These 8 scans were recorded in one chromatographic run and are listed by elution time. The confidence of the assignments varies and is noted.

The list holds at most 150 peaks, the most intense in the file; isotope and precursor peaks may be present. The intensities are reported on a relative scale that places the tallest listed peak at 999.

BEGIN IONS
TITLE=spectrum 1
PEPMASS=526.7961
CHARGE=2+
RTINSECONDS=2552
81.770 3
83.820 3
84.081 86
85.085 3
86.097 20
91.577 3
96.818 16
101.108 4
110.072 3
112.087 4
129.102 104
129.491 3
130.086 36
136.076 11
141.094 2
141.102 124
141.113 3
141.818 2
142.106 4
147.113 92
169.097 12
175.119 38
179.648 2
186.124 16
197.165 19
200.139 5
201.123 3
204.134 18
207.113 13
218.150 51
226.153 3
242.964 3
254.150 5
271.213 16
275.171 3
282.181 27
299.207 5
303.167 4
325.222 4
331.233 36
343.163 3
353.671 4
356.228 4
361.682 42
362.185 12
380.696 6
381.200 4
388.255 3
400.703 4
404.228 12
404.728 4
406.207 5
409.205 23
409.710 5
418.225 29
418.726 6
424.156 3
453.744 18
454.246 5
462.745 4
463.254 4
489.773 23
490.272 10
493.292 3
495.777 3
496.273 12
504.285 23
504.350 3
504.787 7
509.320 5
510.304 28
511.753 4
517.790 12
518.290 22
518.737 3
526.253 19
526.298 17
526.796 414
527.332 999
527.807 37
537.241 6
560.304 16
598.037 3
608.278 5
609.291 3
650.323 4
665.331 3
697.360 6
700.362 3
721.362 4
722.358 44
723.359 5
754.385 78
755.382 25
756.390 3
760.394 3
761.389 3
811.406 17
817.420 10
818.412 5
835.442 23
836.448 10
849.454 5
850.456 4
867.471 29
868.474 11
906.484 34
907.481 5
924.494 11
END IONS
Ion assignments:
526.796: p++
129.102: y1-H2O
147.113: y1
84.081: immonium K-NH3
754.385: y7
218.150: y2
722.358: b6
361.682: b6++
331.233: y3
130.086: y1-NH3
906.484: b8
418.225: b7++
867.471: y8
282.181: b2-NH3
755.382: y7 isotope
835.442: b7
86.097: immonium L/I
453.744: b8++
560.304: y5
271.213: a2
186.124: b1
362.185: b6++ isotope
517.790: p-H2O++
868.474: y8 isotope
836.448: b7 isotope
697.360: y6
418.726: b7++ isotope
907.481: b8 isotope
454.246: b8++ isotope
723.359: b6 isotope
299.207: b2
849.454: y8-H2O
818.412: b7-NH3
200.139: y2-H2O
101.108: immonium K
850.456: y8-H2O isotope
356.228: b3
756.390: y7 2nd isotope
110.072: immonium H
424.156: int(GHND)
343.163: int(NDL)
493.292: b4
201.123: y2-NH3
85.085: immonium K-NH3 isotope
Matches: {"[+57.0215]-KLGHNDLAK": "55%", "K[+57.0215]LGHNDLAK": "20%"}
Too few site-determining ions to place the modification firmly.
Observed mass: 1051.578 Da

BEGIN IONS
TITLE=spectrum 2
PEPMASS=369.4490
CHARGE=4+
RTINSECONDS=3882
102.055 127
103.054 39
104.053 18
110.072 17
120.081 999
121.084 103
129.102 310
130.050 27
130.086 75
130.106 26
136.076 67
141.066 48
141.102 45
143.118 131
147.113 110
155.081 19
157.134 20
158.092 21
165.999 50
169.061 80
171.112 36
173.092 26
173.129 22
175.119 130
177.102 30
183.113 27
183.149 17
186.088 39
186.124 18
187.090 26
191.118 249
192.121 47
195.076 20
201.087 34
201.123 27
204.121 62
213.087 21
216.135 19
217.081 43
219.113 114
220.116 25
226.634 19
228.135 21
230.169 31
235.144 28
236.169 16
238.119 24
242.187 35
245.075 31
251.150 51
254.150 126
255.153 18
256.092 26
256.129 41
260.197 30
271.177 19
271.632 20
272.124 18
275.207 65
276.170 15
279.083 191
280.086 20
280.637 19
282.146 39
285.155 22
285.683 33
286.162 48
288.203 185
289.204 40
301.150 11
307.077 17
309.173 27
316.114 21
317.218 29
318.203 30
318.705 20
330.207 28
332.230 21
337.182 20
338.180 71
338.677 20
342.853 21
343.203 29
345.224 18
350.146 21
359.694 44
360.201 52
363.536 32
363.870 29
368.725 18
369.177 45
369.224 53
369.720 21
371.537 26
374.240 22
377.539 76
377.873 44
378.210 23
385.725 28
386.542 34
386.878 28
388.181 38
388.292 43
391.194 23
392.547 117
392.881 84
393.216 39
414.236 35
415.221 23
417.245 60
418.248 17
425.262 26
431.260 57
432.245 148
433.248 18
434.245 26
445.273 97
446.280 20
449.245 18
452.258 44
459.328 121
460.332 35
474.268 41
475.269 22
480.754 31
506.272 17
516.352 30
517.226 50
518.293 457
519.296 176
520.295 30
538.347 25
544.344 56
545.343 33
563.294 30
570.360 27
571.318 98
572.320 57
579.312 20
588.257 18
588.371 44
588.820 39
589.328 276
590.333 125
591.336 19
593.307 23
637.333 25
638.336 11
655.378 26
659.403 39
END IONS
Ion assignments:
129.102: y1-H2O
102.055: a1
459.328: y4
392.547: y10+++
147.113: y1
392.881: y10+++ isotope
169.061: b2-H2O
130.086: y1-NH3
275.207: y2
588.371: y5
388.292: y3
282.146: b3-H2O
393.216: y10+++ 2nd isotope
659.403: y6
460.332: y4 isotope
285.683: y5-H2O++
363.536: y9+++
230.169: y4++
480.754: y8++
363.870: y9+++ isotope
385.725: y7-H2O++
330.207: y6++
570.360: y5-H2O
130.106: y1-H2O isotope
579.312: y10-H2O++
449.245: y12+++
Matches: {"EGISKD[+57.0215]EAEALKK": "30%", "EGISKDE[+57.0215]AEALKK": "30%", "EGISK[+57.0215]DEAEALKK": "10%", "[+57.0215]-EGISKDEAEALKK": "5%"}
Too few site-determining ions to place the modification firmly.
Observed mass: 1473.767 Da

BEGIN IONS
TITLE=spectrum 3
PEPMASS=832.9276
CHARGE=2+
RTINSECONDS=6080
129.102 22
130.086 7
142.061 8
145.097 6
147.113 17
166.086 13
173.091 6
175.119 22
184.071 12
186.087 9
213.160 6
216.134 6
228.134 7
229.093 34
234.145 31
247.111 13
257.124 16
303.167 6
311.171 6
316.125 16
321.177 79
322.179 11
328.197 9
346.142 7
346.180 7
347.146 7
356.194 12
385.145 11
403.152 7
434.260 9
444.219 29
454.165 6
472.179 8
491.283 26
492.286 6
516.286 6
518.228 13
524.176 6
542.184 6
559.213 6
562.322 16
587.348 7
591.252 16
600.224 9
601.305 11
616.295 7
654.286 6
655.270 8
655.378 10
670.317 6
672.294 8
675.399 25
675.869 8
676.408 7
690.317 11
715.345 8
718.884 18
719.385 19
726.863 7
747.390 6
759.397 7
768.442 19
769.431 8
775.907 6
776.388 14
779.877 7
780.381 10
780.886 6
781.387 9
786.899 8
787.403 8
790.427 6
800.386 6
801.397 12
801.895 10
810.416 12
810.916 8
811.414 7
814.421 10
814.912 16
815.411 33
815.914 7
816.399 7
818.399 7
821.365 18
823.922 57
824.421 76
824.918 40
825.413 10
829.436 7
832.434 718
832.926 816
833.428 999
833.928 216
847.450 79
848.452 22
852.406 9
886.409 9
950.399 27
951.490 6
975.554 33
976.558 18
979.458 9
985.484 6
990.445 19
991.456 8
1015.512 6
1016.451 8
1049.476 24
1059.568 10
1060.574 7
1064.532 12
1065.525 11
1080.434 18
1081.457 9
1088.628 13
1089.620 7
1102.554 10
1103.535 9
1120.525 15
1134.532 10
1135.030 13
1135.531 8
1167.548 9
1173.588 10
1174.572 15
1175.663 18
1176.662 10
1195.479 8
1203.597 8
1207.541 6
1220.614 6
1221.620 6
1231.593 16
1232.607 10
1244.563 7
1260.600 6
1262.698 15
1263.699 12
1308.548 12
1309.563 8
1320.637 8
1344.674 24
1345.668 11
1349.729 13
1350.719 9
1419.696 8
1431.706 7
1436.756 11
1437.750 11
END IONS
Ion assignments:
833.428: p++ isotope
832.926: p++
833.928: p++ 2nd isotope
321.177: y3
847.450: y9
824.421: p-NH3++
823.922: p-H2O++
824.918: p-NH3++ isotope
229.093: b2
975.554: y10
234.145: y2
491.283: y5
675.399: y7
1344.674: b14
848.452: y9 isotope
129.102: y1-H2O
990.445: b10
719.385: y15++ isotope
1175.663: y12
718.884: y15++
976.558: y10 isotope
147.113: y1
562.322: y6
316.125: b3
1231.593: b13
1174.572: b12
1262.698: y13
1349.729: y14
1088.628: y11
1263.699: y13 isotope
1437.750: y15 isotope
322.179: y3 isotope
385.145: b4-H2O
1436.756: y15
1345.668: b14 isotope
825.413: p-NH3++ 2nd isotope
1176.662: y12 isotope
1103.535: b11
434.260: y4
672.294: b7-H2O
991.456: b10 isotope
1203.597: a13
472.179: b5-H2O
1431.706: b15
818.399: b8
403.152: b4
616.295: b13++
130.086: y1-NH3
829.436: y9-H2O
676.408: y7 isotope
775.907: y16++
492.286: y5 isotope
303.167: y3-H2O
800.386: b8-H2O
216.134: y2-H2O
790.427: y8
559.213: b6-H2O
Matches: {"[+57.0215]-GNSSSSLKGDLAGISSK": "55%"}
Observed mass: 1663.841 Da

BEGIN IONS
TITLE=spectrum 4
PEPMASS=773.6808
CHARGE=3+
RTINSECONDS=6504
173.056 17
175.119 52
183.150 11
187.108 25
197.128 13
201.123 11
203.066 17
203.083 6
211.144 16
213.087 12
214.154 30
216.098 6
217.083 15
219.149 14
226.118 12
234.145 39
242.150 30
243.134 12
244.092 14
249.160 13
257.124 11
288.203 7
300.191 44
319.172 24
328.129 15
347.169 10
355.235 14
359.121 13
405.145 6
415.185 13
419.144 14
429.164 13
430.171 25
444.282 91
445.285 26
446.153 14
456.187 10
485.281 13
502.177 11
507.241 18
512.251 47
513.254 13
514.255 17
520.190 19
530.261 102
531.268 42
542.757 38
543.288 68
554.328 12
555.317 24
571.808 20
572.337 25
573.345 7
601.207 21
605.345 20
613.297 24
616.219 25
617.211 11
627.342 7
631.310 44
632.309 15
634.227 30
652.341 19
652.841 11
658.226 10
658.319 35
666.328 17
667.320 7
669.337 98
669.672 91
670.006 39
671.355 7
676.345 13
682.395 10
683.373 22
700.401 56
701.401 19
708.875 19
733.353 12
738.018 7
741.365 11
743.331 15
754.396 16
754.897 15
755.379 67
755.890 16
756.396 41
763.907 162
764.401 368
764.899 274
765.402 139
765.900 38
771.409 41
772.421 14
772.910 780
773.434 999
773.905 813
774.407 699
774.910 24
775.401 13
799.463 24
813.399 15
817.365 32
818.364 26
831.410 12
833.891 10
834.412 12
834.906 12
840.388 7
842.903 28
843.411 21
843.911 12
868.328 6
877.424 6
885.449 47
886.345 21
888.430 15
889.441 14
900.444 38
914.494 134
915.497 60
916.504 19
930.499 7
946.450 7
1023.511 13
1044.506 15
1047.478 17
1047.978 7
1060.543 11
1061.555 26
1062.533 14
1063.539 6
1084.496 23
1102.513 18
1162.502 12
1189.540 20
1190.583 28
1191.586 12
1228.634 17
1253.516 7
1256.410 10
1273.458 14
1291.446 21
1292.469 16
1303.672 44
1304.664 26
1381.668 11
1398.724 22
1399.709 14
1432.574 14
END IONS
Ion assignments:
914.494: y8
444.282: y4
915.497: y8 isotope
700.401: y6
234.145: y2
634.227: b6
842.903: y16++
445.285: y4 isotope
616.219: b6-H2O
572.337: y5
555.317: y5-NH3
799.463: y7
683.373: y6-NH3
1291.446: b13
843.411: y16++ isotope
601.207: int(PDTDGD)
916.504: y8 2nd isotope
520.190: b5
701.401: y6 isotope
203.066: b2
419.144: b4
1273.458: b13-H2O
429.164: int(PDTD)
554.328: y5-H2O
843.911: y16++ 2nd isotope
502.177: b5-H2O
617.211: b6-NH3
682.395: y6-H2O
833.891: y16-H2O++
573.345: y5 isotope
Matches: {"SDTDTNPDTDGDGIDVQQPISK picked at isotope +1": "99%"}
Calculated mass: 2317.0194 Da; Explained intensity: 11%; Observed mass: 2318.021 Da (M+1 peak)

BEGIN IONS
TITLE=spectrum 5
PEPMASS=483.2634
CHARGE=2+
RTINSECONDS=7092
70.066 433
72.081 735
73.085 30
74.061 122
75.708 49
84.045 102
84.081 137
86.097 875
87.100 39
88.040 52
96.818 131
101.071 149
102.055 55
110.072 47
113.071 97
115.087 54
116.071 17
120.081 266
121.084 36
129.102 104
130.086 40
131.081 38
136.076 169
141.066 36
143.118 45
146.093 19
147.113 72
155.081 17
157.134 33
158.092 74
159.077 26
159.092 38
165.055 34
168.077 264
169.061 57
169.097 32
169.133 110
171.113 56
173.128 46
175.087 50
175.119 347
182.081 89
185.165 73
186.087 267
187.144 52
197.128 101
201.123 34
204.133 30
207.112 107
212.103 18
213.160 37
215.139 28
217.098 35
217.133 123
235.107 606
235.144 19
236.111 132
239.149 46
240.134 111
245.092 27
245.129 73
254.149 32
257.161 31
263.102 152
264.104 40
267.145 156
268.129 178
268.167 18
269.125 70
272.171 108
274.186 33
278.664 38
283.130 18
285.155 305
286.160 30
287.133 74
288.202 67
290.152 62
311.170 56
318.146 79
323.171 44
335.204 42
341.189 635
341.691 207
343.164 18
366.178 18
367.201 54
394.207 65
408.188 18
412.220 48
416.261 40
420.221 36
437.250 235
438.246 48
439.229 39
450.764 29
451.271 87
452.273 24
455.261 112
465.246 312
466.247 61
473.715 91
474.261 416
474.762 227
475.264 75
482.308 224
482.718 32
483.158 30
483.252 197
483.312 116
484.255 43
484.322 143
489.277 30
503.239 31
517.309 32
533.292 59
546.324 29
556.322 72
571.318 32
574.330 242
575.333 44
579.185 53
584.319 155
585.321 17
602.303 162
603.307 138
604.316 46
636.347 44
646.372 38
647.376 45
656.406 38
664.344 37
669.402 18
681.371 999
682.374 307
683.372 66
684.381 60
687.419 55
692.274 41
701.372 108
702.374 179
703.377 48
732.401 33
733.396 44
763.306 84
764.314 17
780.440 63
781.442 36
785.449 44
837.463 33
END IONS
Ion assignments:
681.371: y5
72.081: immonium V
341.189: y5++
70.066: immonium P
474.261: p-H2O++
175.119: y1
682.374: y5 isotope
285.155: b3
186.087: b2
120.081: immonium F
168.077: b2-H2O
437.250: y3
474.762: p-H2O++ isotope
341.691: y5++ isotope
268.129: b3-NH3
136.076: immonium Y
267.145: b3-H2O
584.319: y4
101.071: a1
217.133: int(PF-CO)
169.133: int(VP-CO)
84.045: immonium Q-NH3
197.128: int(VP)
475.264: p-H2O++ 2nd isotope
158.092: a2
245.129: int(PF)
683.372: y5 2nd isotope
780.440: y6
684.381: y5 3rd isotope
169.061: b2-NH3
664.344: y5-NH3
420.221: y3-NH3
781.442: y6 isotope
121.084: immonium F isotope
274.186: y2
837.463: y7
254.149: int(GVP)
257.161: a3
73.085: immonium V isotope
286.160: b3 isotope
408.188: int(PFY)
585.321: y4 isotope
Matches: {"QGVPFYVR": "99%"}
Calculated mass: 964.5131 Da; Explained intensity: 48%; Observed mass: 964.512 Da; Peptide ends: one end was not made by the enzyme

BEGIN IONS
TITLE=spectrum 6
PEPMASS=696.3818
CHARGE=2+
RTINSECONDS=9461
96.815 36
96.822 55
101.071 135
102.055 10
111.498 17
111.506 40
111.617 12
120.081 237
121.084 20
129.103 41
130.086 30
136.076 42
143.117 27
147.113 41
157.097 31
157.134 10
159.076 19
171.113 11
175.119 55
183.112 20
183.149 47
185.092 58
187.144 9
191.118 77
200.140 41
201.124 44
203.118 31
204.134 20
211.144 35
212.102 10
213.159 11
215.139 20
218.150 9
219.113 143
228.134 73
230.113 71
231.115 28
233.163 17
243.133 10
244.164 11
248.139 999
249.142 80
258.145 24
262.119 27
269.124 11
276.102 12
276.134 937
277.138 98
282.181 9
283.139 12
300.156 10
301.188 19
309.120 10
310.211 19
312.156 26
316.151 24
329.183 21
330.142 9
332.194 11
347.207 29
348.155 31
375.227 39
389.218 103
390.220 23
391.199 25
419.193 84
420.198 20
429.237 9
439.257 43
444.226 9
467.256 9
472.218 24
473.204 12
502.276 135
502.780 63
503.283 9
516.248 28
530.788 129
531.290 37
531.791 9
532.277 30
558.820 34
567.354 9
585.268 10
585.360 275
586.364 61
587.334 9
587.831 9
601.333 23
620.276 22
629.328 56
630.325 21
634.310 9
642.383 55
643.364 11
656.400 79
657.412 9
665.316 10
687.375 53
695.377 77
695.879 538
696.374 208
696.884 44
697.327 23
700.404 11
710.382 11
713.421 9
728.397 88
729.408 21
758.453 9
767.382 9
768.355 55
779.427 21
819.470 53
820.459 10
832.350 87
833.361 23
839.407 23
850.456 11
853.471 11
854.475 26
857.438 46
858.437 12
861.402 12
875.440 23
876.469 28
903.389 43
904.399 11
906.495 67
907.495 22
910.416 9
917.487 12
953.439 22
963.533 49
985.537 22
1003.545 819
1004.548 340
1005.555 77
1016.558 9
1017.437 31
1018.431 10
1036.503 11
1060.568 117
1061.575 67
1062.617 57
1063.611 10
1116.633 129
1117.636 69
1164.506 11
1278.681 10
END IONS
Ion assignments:
248.139: a2
276.134: b2
1003.545: y9
1004.548: y9 isotope
585.360: y5
120.081: immonium F
101.071: a1
502.276: y9++
1116.633: y10
389.218: b3
277.138: b2 isotope
419.193: int(PSYA)
249.142: a2 isotope
656.400: y6
1005.555: y9 2nd isotope
1117.636: y10 isotope
906.495: y8
502.780: y9++ isotope
586.364: y5 isotope
185.092: int(PS)
629.328: int(PSYAPI)
819.470: y7
687.375: p-H2O++
183.149: int(LP-CO)
439.257: int(PIVE)
136.076: immonium Y
147.113: y1
129.103: y1-H2O
375.227: y3
211.144: int(LP)
558.820: y10++
157.097: int(PS-CO)
348.155: int(PSY)
130.086: y1-NH3
516.248: int(PSYAP)
258.145: y2-H2O
390.220: b3 isotope
985.537: y9-H2O
907.495: y8 isotope
121.084: immonium F isotope
420.198: int(PSYA) isotope
310.211: int(PIV)
213.159: int(IV)
102.055: immonium E
503.283: y9++ 2nd isotope
282.181: int(API)
567.354: y5-H2O
Matches: {"[+57.0215]-AFLPSYAPIVEK": "65%"}
Observed mass: 1390.749 Da

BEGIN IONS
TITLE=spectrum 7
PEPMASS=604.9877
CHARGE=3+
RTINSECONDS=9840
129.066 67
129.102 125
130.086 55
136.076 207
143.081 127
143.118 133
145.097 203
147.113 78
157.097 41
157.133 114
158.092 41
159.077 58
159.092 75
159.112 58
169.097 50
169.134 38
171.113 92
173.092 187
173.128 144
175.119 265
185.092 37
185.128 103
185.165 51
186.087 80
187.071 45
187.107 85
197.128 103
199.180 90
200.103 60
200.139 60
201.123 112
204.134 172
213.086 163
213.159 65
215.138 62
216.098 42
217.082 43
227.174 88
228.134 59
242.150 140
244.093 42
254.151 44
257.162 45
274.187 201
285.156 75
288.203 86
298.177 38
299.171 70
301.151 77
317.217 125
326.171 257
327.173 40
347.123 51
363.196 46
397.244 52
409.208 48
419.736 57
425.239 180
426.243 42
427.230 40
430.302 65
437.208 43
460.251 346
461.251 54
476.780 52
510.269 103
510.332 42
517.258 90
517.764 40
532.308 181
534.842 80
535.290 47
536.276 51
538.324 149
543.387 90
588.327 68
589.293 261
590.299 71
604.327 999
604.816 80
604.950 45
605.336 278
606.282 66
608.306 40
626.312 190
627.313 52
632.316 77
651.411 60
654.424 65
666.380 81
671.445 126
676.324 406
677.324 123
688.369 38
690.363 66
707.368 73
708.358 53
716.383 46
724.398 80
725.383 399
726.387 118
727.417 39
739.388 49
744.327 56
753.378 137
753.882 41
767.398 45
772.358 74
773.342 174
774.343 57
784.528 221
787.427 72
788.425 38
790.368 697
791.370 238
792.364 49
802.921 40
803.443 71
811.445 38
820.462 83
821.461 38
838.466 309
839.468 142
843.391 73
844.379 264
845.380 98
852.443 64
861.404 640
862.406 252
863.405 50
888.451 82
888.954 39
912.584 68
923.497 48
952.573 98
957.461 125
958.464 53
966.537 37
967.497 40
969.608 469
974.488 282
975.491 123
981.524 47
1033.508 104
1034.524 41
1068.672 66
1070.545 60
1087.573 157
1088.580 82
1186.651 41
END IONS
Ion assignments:
790.368: y7
861.404: y8
676.324: y6
725.383: b7
460.251: y4
838.466: b8
974.488: y9
175.119: y1
844.379: y8-NH3
589.293: y5
326.171: int(PDI)
862.406: y8 isotope
791.370: y7 isotope
145.097: a2
274.187: y2
626.312: b6
173.092: b2
425.239: int(PDIV)
773.342: y7-NH3
213.086: int(PD)
1087.573: y10
538.324: int(PDIVL)
839.468: b8 isotope
957.461: y9-NH3
677.324: y6 isotope
975.491: y9 isotope
726.387: b7 isotope
157.133: int(LA-CO)
185.128: int(LA)
845.380: y8-NH3 isotope
199.180: int(LL-CO)
227.174: int(LL)
820.462: b8-H2O
1088.580: y10 isotope
186.087: int(AN)
301.151: b3
772.358: y7-H2O
707.368: b7-H2O
843.391: y8-H2O
590.299: y5 isotope
299.171: int(LAN)
213.159: int(IV)
1070.545: y10-NH3
200.103: int(AQ)
651.411: int(PDIVLL)
159.077: int(EG-CO)
774.343: y7-NH3 isotope
461.251: y4 isotope
958.464: y9-NH3 isotope
708.358: b7-NH3
627.313: b6 isotope
185.165: int(IV-CO)
863.405: y8 2nd isotope
535.290: y10-H2O++
187.071: int(EG)
257.162: y2-NH3
217.082: int(SE)
426.243: int(PDIV) isotope
158.092: y1-NH3
1186.651: y11
327.173: int(PDI) isotope
608.306: b6-H2O
821.461: b8-H2O isotope
185.092: int(PD-CO)
Matches: {"TAQPDIVLLANSEGEVR picked at isotope +1": "99%"}
Calculated mass: 1810.9425 Da; Explained intensity: 54%; Observed mass: 1811.941 Da (M+1 peak)

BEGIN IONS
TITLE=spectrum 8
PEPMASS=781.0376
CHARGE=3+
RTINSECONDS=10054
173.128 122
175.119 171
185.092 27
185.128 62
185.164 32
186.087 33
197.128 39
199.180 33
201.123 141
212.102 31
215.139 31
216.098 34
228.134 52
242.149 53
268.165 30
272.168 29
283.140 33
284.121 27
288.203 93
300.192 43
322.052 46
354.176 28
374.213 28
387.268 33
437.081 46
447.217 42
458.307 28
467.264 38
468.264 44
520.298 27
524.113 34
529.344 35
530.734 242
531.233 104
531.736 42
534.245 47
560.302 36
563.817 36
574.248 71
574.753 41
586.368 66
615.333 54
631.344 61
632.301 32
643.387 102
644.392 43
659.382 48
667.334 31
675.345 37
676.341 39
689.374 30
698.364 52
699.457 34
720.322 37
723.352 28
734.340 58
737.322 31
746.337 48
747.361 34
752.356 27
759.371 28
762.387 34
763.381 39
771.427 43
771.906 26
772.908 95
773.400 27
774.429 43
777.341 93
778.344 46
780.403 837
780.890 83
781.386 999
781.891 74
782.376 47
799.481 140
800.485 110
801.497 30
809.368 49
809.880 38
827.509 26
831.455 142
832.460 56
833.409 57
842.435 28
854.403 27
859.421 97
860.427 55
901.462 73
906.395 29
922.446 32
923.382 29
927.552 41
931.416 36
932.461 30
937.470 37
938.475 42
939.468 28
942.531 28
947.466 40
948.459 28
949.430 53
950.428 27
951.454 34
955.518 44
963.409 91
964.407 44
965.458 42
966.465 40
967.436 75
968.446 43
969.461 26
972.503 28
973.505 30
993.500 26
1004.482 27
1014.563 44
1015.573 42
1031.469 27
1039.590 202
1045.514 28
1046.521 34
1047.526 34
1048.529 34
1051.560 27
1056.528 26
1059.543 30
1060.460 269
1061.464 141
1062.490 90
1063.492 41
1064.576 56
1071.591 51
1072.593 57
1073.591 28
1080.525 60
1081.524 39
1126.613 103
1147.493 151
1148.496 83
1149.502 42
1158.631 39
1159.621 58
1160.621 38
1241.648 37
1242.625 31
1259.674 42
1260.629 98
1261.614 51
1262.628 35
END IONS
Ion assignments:
1060.460: y9
530.734: y9++
175.119: y1
1147.493: y10
1061.464: y9 isotope
531.233: y9++ isotope
777.341: y6
963.409: y8
1148.496: y10 isotope
967.436: b10
574.248: y10++
185.128: b2
1080.525: b11
949.430: b10-H2O
534.245: y4
778.344: y6 isotope
964.407: y8 isotope
968.446: b10 isotope
531.736: y9++ 2nd isotope
1149.502: y10 2nd isotope
574.753: y10++ isotope
1081.524: b11 isotope
720.322: y5
632.301: b7-H2O
906.395: y7
374.213: y3
950.428: b10-H2O isotope
Matches: {"IASSGFSSTEIISPGEGWC[+57.0215]AQR picked at isotope +1": "99%"}
Calculated mass: 2339.0852 Da; Explained intensity: 22%; Observed mass: 2340.091 Da (M+1 peak)

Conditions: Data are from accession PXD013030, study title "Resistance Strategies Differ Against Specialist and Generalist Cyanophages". The sample: organism: Synechococcus; treatment: uninfected. The protease here was trypsin. The spectra come from Q Exactive, and fragmentation was by HCD.